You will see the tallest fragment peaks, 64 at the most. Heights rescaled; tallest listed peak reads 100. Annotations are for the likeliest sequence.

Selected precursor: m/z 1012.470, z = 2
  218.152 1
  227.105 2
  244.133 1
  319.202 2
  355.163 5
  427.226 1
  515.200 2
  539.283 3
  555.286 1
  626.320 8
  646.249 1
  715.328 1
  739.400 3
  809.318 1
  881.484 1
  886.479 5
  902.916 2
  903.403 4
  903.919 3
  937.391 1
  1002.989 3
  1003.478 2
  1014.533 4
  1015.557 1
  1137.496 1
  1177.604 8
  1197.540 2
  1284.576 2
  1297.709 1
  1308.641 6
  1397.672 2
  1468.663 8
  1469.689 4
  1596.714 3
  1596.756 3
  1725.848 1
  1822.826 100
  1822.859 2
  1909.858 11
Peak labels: 218.152 (y(2)), 227.105 (PE internal), 319.202 (y(3)), 355.163 (PEQ internal), 427.226 (b(4)), 515.200 (PEQC[Carbamidomethyl] internal), 539.283 (y(5)), 555.286 (b(5)), 626.320 (y(6)), 715.328 (b(6)), 739.400 (y(7)), 886.479 (y(8)), 902.916 (y(15)-H2O++), 903.403 (y(15)-NH3++), 903.919 (y(15)-NH3++ iso1), 1002.989 (p-H2O++), 1003.478 (p-NH3++), 1014.533 (y(9)), 1137.496 (b(9)), 1177.604 (y(10)), 1284.576 (b(10)), 1308.641 (y(11)), 1397.672 (b(11)), 1468.663 (y(12)), 1469.689 (y(12) iso1), 1596.714 (y(13)), 1822.826 (y(15)), 1909.858 (y(16))
Sequence: LSPEQC[Carbamidomethyl]MYQFISGYTAK isolated at M+1
Confidence in the match: 0.99
Lower-ranked matches: none
Elemental formula: C90H135N21O28S2
Measured neutral mass: 2022.925 Da (M+1 peak)

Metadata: The sample comes from Diplonema papillatum. Experimental condition: strain: ATCC 50162; material: cells; medium: ocean salt medium with 1% horse serum and 0.04% yeast extract; time: late exponential phase. The peptides result from digestion with trypsin. Tandem mass spectra were obtained on LTQ Orbitrap Elite. Processing: isotope clusters collapsed and converted to charge 1; other peaks left as measured.